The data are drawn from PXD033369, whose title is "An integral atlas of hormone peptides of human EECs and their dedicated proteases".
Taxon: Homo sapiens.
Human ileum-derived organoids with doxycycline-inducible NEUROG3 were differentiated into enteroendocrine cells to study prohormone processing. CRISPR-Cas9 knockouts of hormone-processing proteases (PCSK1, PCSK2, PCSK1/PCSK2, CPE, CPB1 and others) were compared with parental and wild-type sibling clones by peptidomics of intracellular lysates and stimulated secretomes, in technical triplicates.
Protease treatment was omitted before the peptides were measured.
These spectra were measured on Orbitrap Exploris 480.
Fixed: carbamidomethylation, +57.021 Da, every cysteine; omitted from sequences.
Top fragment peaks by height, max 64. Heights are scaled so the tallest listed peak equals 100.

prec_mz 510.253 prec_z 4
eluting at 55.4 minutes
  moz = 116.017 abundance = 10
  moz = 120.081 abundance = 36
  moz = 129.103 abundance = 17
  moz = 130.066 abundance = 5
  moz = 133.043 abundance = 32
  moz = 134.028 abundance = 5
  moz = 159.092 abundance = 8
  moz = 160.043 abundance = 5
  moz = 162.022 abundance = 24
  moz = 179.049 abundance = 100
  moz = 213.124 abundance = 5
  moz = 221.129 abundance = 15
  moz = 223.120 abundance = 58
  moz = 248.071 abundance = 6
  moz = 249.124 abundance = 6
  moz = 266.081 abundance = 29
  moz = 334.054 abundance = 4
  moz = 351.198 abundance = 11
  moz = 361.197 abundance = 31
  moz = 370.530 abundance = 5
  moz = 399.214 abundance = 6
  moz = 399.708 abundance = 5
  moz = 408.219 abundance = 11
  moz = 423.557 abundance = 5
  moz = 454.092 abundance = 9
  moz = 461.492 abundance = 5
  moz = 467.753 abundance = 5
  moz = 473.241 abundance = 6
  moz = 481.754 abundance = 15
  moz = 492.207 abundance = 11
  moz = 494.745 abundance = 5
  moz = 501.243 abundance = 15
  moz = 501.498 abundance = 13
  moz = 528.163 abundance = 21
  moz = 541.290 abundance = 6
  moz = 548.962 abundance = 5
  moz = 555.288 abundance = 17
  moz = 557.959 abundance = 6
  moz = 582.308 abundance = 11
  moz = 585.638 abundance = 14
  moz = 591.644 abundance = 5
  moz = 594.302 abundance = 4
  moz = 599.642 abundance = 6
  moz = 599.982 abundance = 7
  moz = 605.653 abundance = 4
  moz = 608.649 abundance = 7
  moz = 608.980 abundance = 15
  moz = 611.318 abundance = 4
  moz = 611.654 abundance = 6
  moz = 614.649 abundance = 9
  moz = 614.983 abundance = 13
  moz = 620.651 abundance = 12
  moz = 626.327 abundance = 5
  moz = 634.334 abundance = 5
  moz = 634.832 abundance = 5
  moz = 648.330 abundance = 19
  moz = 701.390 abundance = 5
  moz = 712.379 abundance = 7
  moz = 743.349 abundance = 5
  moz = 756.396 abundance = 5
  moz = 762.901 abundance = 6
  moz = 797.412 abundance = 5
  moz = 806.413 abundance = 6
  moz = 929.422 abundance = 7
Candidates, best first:
#1 RKAGCKNFFWKTFTSC, secure
PTMs: only the fixed ones | Monoisotopic mass: 2036.9713 Da | Share of listed intensity explained: 49% | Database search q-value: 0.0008 | Organism: Homo sapiens | Measured neutral mass: 2036.983 Da
Labelled peaks: 179.049 is y1 | 120.081 is immonium F | 133.043 is immonium C(cam) | 266.081 is y2 | 648.330 is b10^2 | 555.288 is b9^2 | 221.129 is internal TF-CO | 481.754 is b8^2 | 620.651 is b15^3 | 408.219 is b7^2 | 351.198 is b6^2 | 159.092 is immonium W | 929.422 is y7 | 712.379 is b11^2 | 762.901 is b12^2 | 248.071 is y2-H2O | 473.241 is b8-NH3^2 | 249.124 is internal TF | 557.959 is b13^3 | 399.214 is b7-H2O^2 | 591.644 is b14^3 | 399.708 is b7-NH3^2 | 743.349 is y6 | 701.390 is b6 | 370.530 is b9^3